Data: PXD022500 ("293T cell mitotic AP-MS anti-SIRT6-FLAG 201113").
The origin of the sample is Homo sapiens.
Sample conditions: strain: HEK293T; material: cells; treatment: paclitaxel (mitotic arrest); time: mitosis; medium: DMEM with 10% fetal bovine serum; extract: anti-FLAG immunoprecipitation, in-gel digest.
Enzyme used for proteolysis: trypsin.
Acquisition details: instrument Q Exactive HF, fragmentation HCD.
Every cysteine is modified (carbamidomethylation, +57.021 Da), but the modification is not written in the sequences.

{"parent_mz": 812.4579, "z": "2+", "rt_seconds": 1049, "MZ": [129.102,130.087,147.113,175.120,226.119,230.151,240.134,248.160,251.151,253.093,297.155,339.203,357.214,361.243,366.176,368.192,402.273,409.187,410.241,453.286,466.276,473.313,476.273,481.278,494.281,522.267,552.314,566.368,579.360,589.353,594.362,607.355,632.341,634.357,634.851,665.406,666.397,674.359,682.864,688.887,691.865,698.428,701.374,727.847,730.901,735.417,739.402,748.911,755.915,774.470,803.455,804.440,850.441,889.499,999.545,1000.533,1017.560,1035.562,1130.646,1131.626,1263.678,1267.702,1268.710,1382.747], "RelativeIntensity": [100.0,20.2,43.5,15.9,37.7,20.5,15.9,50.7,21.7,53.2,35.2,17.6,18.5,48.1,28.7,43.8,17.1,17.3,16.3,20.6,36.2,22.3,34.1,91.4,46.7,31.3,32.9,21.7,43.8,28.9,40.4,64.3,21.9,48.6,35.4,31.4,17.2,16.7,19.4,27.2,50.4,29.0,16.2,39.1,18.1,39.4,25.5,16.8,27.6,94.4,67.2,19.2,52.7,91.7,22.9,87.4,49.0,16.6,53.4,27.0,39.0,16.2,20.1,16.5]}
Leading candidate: IKDHIQN[Deamidated]GKLDLTK
Reliability: secure, 99%
Alternative assignments: none close
PTMs: deamidation on N7; Molecular formula: C71H122N20O23; Calculated mass: 1622.8992 Da; Mass error: +1.3 ppm; Explained intensity: 70%; Cleavages seen: 12 of 13; Protein match: Nucleolar RNA helicase 2 (DDX21, Q9NR30); Protein positions: 319-332; Organism: Homo sapiens; Neutral mass: 1622.901 Da; Order not shown by the fragments: G8-K9
Interpreted peaks: y(1) 147.113, y(2) 248.160, y(3) 361.243, y(4) 476.273, y(5) 589.353, y(7) 774.470, y(8) 889.499, y(9) 1017.560, y(10) 1130.646, y(11) 1267.702, y(11) 2+ 634.357, y(12) 1382.747, y(12) 2+ 691.865, y(13) 2+ 755.915, b(3) 357.214, b(4) 494.281, b(5) 607.355, b(6) 735.417, b(7) 850.441, b(9) 1035.562, b(11) 1263.678, b(11) 2+ 632.341, b(12) 2+ 688.887, b(13) 2+ 739.402, y(1)-H2O 129.102, y(1)-NH3 130.087, y(2)-H2O 230.151, y(9)-H2O 999.545, y(9)-NH3 1000.533, y(12)-H2O 2+ 682.864, b(3)-H2O 339.203, b(10)-NH3 1131.626, b(13)-NH3 2+ 730.901, a(4) 466.276, a(5) 579.360, precursor-H2O 2+ 803.455, internal HI 251.151, internal DH 253.093, internal DHI 366.176, y(11) M+1 1268.710